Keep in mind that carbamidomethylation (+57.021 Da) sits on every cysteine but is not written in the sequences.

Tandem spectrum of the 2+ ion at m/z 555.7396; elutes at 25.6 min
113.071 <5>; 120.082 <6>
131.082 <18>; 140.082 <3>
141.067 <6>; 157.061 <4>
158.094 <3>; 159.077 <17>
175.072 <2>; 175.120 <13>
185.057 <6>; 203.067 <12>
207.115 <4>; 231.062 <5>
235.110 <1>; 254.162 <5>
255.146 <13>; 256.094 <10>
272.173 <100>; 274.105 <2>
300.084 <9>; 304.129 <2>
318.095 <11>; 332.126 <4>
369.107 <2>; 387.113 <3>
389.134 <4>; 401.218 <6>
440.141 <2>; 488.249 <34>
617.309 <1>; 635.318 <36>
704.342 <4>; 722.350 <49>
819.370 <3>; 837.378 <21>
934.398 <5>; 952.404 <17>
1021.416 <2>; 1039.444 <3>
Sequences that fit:
#1 ASDDSFSEPR | 0.99
Modified residues: none; Elemental formula: C45H67N13O20; Calculated mass: 1109.4625 Da; Precursor error: +1.9 ppm; Intensity explained: 94%; Bonds covered: 9 of 9; From protein: CTP synthase 2 (CTPS2, Q9NRF8); Location: 570-579; Species: Homo sapiens; Residues the ladder does not order: none
Ion assignments: 120.082 immonium F; 131.082 a2; 141.067 b2-H2O; 158.094 y1-NH3; 159.077 b2; 175.072 internal-SD-CO; 175.120 y1; 185.057 internal-SD-H2O; 203.067 internal-SD; 207.115 internal-SF-CO; 231.062 internal-DD; 235.110 internal-SF; 254.162 y2-H2O; 255.146 y2-NH3; 256.094 b3-H2O; 272.173 y2; 274.105 b3; 300.084 internal-SDD-H2O; 318.095 internal-SDD; 389.134 b4; 401.218 y3; 488.249 y4; 617.309 y5-H2O; 635.318 y5; 704.342 y6-H2O; 722.350 y6; 819.370 y7-H2O; 837.378 y7; 934.398 y8-H2O; 952.404 y8; 1039.444 y9

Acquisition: Organism: Homo sapiens. Peptides were fragmented with HCD.